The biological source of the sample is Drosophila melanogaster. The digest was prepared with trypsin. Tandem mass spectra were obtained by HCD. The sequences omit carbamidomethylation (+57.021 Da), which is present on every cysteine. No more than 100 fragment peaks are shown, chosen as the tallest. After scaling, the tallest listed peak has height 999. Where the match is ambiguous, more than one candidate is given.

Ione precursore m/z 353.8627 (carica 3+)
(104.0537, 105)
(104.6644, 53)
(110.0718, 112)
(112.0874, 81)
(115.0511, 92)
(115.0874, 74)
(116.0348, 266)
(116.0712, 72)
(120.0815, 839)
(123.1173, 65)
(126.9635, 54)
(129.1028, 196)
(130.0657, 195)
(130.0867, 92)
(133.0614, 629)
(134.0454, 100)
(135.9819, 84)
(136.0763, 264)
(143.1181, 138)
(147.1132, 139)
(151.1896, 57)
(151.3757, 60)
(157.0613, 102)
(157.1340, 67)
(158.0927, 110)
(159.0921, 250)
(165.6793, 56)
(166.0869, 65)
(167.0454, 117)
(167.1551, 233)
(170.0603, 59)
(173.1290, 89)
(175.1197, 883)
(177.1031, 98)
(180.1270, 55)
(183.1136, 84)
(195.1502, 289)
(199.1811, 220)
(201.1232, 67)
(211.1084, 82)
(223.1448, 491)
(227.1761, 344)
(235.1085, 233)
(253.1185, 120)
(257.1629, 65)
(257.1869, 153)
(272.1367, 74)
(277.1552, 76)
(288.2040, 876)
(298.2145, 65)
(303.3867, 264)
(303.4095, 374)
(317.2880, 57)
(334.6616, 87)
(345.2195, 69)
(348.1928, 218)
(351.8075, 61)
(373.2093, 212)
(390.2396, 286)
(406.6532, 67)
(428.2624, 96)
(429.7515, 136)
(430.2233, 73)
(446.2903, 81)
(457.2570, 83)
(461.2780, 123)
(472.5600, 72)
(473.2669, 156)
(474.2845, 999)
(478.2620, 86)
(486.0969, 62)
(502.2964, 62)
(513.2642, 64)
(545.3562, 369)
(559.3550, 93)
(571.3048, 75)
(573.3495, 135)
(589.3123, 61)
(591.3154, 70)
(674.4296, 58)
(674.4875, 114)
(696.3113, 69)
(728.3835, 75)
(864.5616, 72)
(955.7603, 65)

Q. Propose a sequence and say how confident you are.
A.
1. NSLRDWIR	high, 99%

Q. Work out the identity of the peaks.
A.
- 112.0874: imm(R-NH3)
- 158.0927: y1-NH3
- 159.0921: imm(W)
- 175.1197: y1
- 288.2040: y2
- 373.2093: y5^2
- 429.7515: y6^2
- 457.2570: y3-NH3
- 473.2669: y7^2
- 474.2845: y3
- 571.3048: y4-H2O
- 589.3123: y4
- 728.3835: y5-NH3

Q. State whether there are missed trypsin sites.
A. 1; cleavage was missed after R4.